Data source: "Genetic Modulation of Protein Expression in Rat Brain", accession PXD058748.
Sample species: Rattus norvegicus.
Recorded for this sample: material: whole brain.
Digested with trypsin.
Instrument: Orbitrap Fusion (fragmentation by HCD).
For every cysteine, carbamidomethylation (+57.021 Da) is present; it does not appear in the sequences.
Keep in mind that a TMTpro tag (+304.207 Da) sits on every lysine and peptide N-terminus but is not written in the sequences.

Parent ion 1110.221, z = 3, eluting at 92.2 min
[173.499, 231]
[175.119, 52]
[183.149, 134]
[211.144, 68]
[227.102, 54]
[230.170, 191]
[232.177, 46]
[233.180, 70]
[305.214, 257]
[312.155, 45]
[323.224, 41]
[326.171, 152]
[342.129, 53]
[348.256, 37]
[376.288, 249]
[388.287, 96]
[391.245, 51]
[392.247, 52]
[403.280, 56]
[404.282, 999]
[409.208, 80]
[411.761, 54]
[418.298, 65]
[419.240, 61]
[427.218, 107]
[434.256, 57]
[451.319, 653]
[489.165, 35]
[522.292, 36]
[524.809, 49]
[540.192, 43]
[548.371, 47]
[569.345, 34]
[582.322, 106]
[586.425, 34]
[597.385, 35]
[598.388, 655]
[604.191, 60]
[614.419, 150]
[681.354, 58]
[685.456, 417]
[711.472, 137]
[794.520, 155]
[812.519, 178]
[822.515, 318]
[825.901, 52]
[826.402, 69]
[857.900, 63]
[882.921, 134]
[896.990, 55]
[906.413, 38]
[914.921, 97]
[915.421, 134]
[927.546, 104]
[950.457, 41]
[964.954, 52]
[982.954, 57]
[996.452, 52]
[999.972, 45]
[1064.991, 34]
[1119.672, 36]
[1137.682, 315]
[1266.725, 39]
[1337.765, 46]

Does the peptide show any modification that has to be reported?
The answer is yes: oxidation on M9.

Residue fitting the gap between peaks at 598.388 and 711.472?
Gap 113.084: leucine or isoleucine (L/I), residue mass 113.084.

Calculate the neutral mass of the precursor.
Applying (m/z − 1.00728) × 3 yields 3327.641 Da.

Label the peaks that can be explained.
451.319 y1 +K | 598.388 y2 +F | 711.472 y3 +I | 812.519 y4 +T | 927.546 y5 +D | 1137.682 y7 +PL | 569.345 y7^2 | 1266.725 y8 +E | 1337.765 y9 +A | 404.282 b1 +V | 614.419 b3 +PL | 685.456 b4 +A | 822.515 b5 +H | 411.761 b5^2 | 524.809 b7^2 +PE | 582.322 b8^2 +D | 857.900 b13^2 | 914.921 b14^2 +N | 996.452 b15^2 +Y | 1119.672 y7-18 | 906.413 b14-17^2 | 376.288 a1 | 586.425 a3 | 794.520 a5 | 183.149 internal-PL-28 | 211.144 internal-PL | 227.102 internal-PE | 326.171 internal-PLD | 342.129 internal-PED | 419.240 internal-PLAH | 427.218 internal-PLDT | 489.165 internal-PEDM[Oxidation] | 604.191 internal-PEDM[Oxidation]D | 305.214 whole tag | 915.421 b14^2+i

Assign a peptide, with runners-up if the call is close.
  VPLAHPEDM[Oxidation]DSSDNYAEPLDTIFK, probability 99%

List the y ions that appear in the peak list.
y1, y2, y3, y4, y5, y7, y8 and y9.

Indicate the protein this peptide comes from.
Rho GTPase-activating protein 5 (Arhgap5, A6HBI5), residues 1077 to 1100.

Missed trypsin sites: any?
It has none.

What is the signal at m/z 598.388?
You are looking at y2 at m/z 598.388, which corresponds to the last 2 residues (FK), charge 1+.